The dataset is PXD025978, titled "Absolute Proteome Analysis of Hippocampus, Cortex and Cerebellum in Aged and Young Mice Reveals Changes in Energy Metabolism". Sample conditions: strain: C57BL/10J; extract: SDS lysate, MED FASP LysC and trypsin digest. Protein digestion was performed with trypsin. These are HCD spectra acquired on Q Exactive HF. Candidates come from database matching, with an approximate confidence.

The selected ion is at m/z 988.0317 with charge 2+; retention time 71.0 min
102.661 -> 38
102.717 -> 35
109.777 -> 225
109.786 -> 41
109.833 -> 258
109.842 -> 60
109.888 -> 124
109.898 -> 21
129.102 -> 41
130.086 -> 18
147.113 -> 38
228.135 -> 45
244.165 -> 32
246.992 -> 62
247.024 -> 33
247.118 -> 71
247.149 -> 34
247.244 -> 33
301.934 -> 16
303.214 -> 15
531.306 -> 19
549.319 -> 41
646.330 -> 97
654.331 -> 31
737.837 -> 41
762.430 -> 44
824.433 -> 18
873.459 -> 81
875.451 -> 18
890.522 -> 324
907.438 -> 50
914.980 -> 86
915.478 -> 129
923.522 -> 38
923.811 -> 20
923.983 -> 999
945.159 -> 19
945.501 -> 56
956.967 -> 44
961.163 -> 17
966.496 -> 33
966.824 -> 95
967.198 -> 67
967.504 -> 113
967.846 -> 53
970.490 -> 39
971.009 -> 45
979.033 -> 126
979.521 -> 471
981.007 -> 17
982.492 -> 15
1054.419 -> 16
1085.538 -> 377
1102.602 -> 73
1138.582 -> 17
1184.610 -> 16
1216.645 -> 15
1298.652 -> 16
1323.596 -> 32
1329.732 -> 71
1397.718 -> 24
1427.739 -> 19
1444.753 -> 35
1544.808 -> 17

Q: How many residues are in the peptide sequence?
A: It contains 16 residues.

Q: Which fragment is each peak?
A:
| m/z | ion |
|---|---|
| 129.102 | y1-H2O |
| 130.086 | y1-NH3 |
| 147.113 | y1 |
| 228.135 | b2 |
| 303.214 | y2 |
| 531.306 | b4 |
| 646.330 | b5 |
| 873.459 | b7 |
| 890.522 | y7 |
| 914.980 | b15(2+) |
| 915.478 | b15(2+) isotope |
| 979.033 | precursor-H2O(2+) |
| 979.521 | precursor-NH3(2+) |
| 1085.538 | b9 |
| 1102.602 | y9 |
| 1184.610 | b10 |
| 1216.645 | y10 |
| 1298.652 | b11 |
| 1329.732 | y11 |
| 1397.718 | b12 |
| 1427.739 | y12-NH3 |
| 1444.753 | y12 |

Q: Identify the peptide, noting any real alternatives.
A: VQFRDLNPDVNVFQRK
Confidence in the match: 99%